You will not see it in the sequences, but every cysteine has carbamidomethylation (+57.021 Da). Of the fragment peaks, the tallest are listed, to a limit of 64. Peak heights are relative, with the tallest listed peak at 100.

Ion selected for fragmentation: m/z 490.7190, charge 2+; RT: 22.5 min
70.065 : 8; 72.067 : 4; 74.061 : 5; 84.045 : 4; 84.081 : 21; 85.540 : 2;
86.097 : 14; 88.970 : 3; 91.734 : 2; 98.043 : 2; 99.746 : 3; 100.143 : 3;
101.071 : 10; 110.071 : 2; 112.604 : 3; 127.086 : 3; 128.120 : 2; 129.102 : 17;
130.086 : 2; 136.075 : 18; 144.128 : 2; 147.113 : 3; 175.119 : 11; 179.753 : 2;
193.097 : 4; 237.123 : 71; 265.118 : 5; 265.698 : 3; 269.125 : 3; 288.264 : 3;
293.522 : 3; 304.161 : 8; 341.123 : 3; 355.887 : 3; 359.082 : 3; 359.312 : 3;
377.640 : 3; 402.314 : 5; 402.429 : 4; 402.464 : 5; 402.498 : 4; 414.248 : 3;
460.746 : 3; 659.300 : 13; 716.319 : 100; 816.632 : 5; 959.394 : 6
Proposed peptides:
  TYGPEEER	0.95
Modifications: none
Molecular formula: C41H61N11O17
Monoisotopic mass: 979.4247 Da
Error: -1.3 ppm
Intensity explained: 60%
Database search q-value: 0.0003
From protein: Reticulocalbin-3 (A0A3Q0KPD3)
Residues: 133-140
Species: Schistosoma mansoni
Order not shown by the fragments: T1-Y2, P4-E6
Explained peaks: 70.07 is imm. P | 74.06 is a1 | 84.05 is imm. E-H2O | 136.08 is imm. Y | 175.12 is y1 | 237.12 is a2 | 265.12 is b2 | 304.16 is y2 | 659.30 is y5 | 716.32 is y6

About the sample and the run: Sample origin: Schistosoma mansoni. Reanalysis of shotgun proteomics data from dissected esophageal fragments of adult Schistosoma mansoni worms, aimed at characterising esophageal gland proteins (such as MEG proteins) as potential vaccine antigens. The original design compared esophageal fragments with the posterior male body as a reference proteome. Recorded for this sample: material: esophageal fragment of adult worm; time: adult, 45 days after mouse infection. The protease here was trypsin. The peptides were measured on Q Exactive HF.